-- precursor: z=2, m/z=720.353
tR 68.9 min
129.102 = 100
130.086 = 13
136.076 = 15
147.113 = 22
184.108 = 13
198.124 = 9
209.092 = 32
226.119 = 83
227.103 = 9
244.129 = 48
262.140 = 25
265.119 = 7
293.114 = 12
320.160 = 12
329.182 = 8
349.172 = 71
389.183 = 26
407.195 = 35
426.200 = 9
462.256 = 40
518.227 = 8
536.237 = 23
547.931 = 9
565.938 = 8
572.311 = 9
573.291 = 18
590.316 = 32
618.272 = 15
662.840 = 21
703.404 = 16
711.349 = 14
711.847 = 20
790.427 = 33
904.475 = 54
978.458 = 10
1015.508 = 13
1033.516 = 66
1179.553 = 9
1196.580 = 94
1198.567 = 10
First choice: DKYENSIQISDK
Confidence in the match: firm
Competing matches: none found
Mods: none
Molecular formula: C61H98N16O24
Calculated monoisotopic mass: 1438.6940 Da
Intensity explained: 88%
Bond coverage: 11 of 11
From protein: Protein Wnt-16 (WNT16, Q9UBV4)
Observed mass: 1438.691 Da
Residues the ladder does not order: none
Annotated peaks:
ion	m/z
y1-H2O	129.102
y1-NH3	130.086
imm. Y	136.076
y1	147.113
b2-H2O	226.119
b2-NH3	227.103
b2	244.129
y2	262.140
int(YE-CO)	265.119
int(YE)	293.114
int(SIQ)	329.182
y3	349.172
b3-H2O	389.183
b3	407.195
y4	462.256
b4-H2O	518.227
b4	536.237
y5-NH3	573.291
y5	590.316
y11++	662.840
y6	703.404
precursor-H2O++	711.349
precursor-NH3++	711.847
y7	790.427
y8	904.475
b8	978.458
y9-H2O	1015.508
y9	1033.516
y10-NH3	1179.553
y10	1196.580

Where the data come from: The sample is from Homo sapiens. Digestion: trypsin. Acquired with HCD fragmentation.